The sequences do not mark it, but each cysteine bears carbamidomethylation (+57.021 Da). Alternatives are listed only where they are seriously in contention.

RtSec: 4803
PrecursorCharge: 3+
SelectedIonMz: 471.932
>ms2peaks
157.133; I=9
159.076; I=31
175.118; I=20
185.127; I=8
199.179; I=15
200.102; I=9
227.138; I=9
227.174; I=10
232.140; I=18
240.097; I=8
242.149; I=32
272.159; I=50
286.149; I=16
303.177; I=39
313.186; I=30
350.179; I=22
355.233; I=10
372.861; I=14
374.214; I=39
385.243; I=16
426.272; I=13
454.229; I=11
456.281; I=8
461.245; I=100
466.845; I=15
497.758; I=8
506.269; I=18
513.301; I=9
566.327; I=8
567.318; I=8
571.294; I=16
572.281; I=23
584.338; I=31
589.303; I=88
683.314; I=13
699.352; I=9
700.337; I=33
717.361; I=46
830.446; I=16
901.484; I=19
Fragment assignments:
175.118,y1
232.140,y2
303.177,y3
374.214,y4
461.245,y5
589.303,y6
717.361,y7
830.446,y8
901.484,y9
159.076,b2
272.159,b3
385.243,b4
513.301,b5
584.338,b6
286.149,y3-17
571.294,y6-18
572.281,y6-17
699.352,y7-18
700.337,y7-17
350.179,y7-18^2+
506.269,y10-18^2+
566.327,b6-18
157.133,int AL-28
185.127,int AL
199.179,int LL-28
200.102,int QA
227.174,int LL
242.149,int LQ
313.186,int LQA
355.233,int LLQ
426.272,int ALLQ
Peptide: SALLQALQQSAAGR 0.99
Mods: none
Formula: C59H104N20O20
Calculated monoisotopic mass: 1412.7736 Da
Neutral mass: 1412.774 Da
Residues whose order the peaks leave open: S1-A2

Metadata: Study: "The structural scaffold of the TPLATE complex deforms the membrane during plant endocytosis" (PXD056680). The sample under study is from Arabidopsis thaliana. Peptides were generated by digestion with trypsin.